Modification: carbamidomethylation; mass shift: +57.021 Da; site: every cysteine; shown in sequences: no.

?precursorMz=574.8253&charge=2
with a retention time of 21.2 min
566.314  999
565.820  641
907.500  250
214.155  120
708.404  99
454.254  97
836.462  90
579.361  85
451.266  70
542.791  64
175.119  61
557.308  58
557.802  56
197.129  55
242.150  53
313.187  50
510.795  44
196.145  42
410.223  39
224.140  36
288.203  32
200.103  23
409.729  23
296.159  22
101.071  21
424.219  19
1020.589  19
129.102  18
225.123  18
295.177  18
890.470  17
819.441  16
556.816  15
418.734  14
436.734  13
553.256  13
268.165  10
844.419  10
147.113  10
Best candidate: QLAQEKYLR
Confidence: secure
Other possibilities: none
Modifications: none
Formula: C51H85N15O15
Calculated mass: 1147.6350 Da
Precursor mass error: +0.9 ppm
Intensity explained: 90%
Observed mass: 1147.636 Da
Peak identities:
566.314  999 = prec-NH3²⁺
565.820  641 = prec-H2O²⁺
907.500  250 = y7
214.155  120 = a2
708.404  99 = y5
454.254  97 = y7²⁺
836.462  90 = y6
579.361  85 = y4
451.266  70 = y3
542.791  64 = none
175.119  61 = y1
557.308  58 = none
557.802  56 = none
197.129  55 = none
242.150  53 = b2
313.187  50 = b3
510.795  44 = y8²⁺
196.145  42 = none
410.223  39 = y6-NH3²⁺
224.140  36 = b2-H2O
288.203  32 = y2
200.103  23 = internal AQ
409.729  23 = y6-H2O²⁺
296.159  22 = b3-NH3
101.071  21 = a1
424.219  19 = b4-NH3
1020.589  19 = y8
129.102  18 = none
225.123  18 = b2-NH3
295.177  18 = b3-H2O
890.470  17 = y7-NH3
819.441  16 = y6-NH3
556.816  15 = none
418.734  14 = y6²⁺
436.734  13 = none
553.256  13 = b5-NH3
268.165  10 = none
844.419  10 = b7-NH3
147.113  10 = none

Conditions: Sample details: run type: standard; material: synthetic tryptic peptide pool. Spectra were acquired by HCD fragmentation; the instrument was Orbitrap Fusion ETD. Origin: chemical peptide synthesis.